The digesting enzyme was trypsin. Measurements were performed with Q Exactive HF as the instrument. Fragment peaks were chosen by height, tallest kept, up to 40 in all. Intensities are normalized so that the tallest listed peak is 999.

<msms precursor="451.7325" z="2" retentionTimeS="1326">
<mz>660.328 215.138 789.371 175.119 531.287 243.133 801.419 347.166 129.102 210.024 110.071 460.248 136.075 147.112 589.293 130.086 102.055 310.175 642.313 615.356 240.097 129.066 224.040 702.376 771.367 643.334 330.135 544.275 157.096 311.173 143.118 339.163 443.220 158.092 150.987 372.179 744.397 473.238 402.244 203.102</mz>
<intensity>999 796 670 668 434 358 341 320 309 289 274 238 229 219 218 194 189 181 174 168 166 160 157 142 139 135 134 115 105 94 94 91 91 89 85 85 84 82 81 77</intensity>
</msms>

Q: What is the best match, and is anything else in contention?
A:
#1 IEEALGDR | very strong

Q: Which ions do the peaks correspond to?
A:
660.328: y6
215.138: a2
789.371: y7
175.119: y1
531.287: y5
243.133: b2
347.166: y3
460.248: y4
102.055: imm(E)
642.313: y6-H2O
771.367: y7-H2O
158.092: y1-NH3
372.179: b3
Likely also present: VGENVNIR (2+, m/z 450.75): b2 157.096, y3 402.244, y5 615.356, y6 744.397, y7 801.419